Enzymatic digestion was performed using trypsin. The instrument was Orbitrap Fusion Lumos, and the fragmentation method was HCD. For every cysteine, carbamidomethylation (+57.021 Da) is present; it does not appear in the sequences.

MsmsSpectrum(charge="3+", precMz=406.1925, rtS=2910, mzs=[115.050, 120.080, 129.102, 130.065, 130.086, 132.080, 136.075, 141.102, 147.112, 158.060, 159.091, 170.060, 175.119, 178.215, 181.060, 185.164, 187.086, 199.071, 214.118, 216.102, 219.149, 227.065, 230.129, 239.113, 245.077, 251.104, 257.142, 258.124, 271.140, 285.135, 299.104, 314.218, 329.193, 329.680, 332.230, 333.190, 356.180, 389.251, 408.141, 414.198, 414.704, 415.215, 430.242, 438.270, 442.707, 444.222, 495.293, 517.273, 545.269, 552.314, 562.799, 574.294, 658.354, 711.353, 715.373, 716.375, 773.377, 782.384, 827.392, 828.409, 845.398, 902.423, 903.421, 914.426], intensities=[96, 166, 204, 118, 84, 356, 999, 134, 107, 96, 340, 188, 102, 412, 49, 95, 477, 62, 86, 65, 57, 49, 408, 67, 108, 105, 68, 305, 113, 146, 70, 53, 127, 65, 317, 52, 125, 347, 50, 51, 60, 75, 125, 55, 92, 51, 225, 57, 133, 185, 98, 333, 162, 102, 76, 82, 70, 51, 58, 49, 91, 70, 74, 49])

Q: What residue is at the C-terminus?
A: Lysine (K).

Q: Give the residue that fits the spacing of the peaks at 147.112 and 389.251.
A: The residue matching the gap of 242.139 is lysine (K) with a diglycine remnant of ubiquitin, residue mass 242.138.

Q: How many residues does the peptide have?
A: Residues: 8.

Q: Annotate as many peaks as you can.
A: 147.112: y1 | 389.251: y2 | 552.314: y3 | 715.373: y4 | 258.124: b2 | 129.102: y1-H2O | 130.086: y1-NH3 | 230.129: a2 | 408.141: int EDY | 136.075: immonium Y | 159.091: immonium W

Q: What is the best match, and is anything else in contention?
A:
  AWEDYYK[GG]K, probability 98%

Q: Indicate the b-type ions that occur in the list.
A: b2.